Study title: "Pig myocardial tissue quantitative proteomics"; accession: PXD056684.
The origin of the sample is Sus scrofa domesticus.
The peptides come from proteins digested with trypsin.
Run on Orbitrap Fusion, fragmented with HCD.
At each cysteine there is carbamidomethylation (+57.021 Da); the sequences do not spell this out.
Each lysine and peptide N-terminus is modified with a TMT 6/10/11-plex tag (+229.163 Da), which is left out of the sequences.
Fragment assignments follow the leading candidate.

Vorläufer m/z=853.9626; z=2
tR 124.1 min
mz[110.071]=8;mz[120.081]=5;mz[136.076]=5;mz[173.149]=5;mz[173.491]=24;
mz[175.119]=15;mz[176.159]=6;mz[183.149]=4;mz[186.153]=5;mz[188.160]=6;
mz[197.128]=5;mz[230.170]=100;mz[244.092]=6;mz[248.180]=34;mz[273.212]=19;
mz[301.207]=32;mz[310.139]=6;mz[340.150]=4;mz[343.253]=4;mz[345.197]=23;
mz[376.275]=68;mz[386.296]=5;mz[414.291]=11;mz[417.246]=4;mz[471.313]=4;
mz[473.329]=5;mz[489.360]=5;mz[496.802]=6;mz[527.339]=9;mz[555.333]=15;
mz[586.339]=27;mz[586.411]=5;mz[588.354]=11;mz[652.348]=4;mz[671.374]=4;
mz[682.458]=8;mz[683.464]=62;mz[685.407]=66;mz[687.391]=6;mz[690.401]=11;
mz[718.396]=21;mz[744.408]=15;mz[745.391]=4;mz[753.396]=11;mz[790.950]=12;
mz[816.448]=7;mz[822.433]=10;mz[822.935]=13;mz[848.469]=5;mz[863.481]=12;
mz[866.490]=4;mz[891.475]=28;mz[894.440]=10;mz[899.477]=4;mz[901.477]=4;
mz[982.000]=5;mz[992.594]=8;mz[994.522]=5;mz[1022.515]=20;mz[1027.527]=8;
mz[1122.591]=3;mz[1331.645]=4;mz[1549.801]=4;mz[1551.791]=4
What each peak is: 120.08 = immonium F, 230.17 = tag ion, 273.21 = a1, 301.21 = b1, 310.14 = internal PPD, 376.28 = y1, 386.30 = a2, 414.29 = b2, 471.31 = b3, 586.34 = b4, 588.35 = y3, 685.41 = y4, 687.39 = b5, 744.41 = b6, 816.45 = y5, 863.48 = a7, 891.48 = b7, 994.52 = a8, 1022.52 = b8, 1331.65 = b11
Assignment: ALGDTGFMPPDK 0.99
Modifications: only the fixed ones | Formula: C71[13C]8H125N15[15N]2O22S | Theoretical neutral mass: 1705.9115 Da | Backbone bonds with an ion: 10 of 11 | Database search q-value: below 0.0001 | Residues whose order the peaks leave open: P10-D11